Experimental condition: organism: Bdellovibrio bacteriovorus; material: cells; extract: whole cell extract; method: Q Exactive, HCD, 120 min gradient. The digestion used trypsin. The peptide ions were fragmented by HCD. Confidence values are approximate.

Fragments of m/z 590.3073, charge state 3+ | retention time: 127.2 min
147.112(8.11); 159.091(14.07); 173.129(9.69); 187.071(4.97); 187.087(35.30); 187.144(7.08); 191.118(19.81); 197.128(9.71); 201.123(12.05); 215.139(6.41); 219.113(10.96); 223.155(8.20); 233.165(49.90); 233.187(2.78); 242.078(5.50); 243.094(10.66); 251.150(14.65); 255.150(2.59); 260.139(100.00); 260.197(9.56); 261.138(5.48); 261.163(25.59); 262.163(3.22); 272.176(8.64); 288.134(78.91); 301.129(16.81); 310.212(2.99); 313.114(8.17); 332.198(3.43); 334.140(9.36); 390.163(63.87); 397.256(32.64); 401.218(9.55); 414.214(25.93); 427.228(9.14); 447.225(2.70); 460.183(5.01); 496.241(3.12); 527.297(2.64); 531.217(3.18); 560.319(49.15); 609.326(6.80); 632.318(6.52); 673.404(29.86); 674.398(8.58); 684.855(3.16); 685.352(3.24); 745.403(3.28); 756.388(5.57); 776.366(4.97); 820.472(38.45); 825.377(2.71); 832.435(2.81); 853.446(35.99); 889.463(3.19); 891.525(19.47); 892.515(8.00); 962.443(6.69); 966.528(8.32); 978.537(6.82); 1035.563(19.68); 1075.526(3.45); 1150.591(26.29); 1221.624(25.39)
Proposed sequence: TWLFADGSAFIYHIK
Confidence: 99%
Runners-up: none
Modifications: none; Mass error: +0.9 ppm; Explained intensity: 58%; Stretches of unproven order: T1-W2, S8-A9
Peak labels: 147.11 y1, 260.20 y2, 397.26 y3, 560.32 y4, 673.40 y5, 820.47 y6, 978.54 y8, 1035.56 y9, 1150.59 y10, 1221.62 y11, 684.86 y12++, 288.13 b2, 401.22 b3, 260.14 a2, 187.07 int(AD), 191.12 int(FA-CO), 219.11 int(FA), 223.16 int(HI-CO), 251.15 int(HI), 301.13 int(YH), 332.20 int(LFA), 334.14 int(FAD), 414.21 int(IYH), 447.23 int(LFAD), 527.30 int(IYHI), 159.09 W immonium, 685.35 y12++ M+1